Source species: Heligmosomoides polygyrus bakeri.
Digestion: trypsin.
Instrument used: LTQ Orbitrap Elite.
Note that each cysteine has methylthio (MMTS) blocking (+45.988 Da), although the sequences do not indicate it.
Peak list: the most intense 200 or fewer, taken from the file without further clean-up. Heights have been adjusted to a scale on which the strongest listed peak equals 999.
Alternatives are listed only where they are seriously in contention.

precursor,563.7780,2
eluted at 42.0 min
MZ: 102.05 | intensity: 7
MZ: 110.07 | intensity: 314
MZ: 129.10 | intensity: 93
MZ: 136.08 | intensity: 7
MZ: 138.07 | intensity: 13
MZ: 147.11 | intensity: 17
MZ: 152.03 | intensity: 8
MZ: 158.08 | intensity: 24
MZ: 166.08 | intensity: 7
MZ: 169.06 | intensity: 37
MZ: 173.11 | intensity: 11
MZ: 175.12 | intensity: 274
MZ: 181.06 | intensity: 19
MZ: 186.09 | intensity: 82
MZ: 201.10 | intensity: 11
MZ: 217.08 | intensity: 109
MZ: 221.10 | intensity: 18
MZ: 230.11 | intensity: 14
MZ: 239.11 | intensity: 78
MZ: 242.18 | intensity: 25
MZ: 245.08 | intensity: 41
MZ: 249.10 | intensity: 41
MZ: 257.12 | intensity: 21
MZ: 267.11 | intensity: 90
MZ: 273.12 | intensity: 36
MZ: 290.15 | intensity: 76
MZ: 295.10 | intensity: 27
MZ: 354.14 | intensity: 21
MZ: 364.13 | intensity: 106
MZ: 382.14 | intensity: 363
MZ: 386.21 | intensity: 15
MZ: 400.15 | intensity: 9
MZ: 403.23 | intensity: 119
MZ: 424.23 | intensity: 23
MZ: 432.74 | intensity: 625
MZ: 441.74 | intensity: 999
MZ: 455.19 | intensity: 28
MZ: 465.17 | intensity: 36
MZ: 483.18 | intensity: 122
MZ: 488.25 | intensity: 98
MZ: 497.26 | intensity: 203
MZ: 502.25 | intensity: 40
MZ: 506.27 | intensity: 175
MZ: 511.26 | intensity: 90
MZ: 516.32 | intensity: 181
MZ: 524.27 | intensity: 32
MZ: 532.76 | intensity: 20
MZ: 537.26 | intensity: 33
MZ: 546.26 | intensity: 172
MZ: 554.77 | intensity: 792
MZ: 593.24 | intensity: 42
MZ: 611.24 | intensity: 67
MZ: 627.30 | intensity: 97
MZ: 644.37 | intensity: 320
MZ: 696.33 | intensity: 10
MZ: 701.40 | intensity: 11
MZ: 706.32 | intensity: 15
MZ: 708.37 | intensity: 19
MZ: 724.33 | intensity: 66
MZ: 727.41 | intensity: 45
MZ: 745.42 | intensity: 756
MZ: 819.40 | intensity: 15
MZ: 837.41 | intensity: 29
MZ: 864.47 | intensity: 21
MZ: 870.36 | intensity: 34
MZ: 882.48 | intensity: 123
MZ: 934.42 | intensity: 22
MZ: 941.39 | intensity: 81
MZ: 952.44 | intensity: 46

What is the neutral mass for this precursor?
Computed: 1125.541 Da. Method: (m/z − 1.00728) × 2.

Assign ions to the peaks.
imm. E = 102.05, imm. H = 110.07, y1 = 175.12, a2 = 217.08, internal HT-H2O = 221.10, internal TQ = 230.11, internal HT = 239.11, b2 = 245.08, internal EH-H2O = 249.10, internal EH = 267.11, y2-NH3 = 273.12, y2 = 290.15, a3 = 354.14, b3-H2O = 364.13, b3 = 382.14, y3-NH3 = 386.21, y3 = 403.23, y7-H2O++ = 432.74, y7++ = 441.74, a4 = 455.19, b4-H2O = 465.17, b4 = 483.18, y8-H2O++ = 497.26, y8++ = 506.27, y4 = 516.32, parent-H2O++ = 554.77, b5 = 611.24, y5 = 644.37, a6 = 696.33, b6-H2O = 706.32, b6 = 724.33, y6-H2O = 727.41, y6 = 745.42, b7-H2O = 819.40, b7 = 837.41, y7-H2O = 864.47, y7 = 882.48, b8-H2O = 934.42, b8 = 952.44

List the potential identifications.
DEHTQLLDR (prob. 0.99)

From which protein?
KASH domain-containing protein (HPBE_LOCUS4197, A0A3P8AH06), residues 1076 to 1084.

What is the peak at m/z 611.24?
Peak m/z 611.24 -> b5: the first 5 residues (DEHTQ), charge 1+.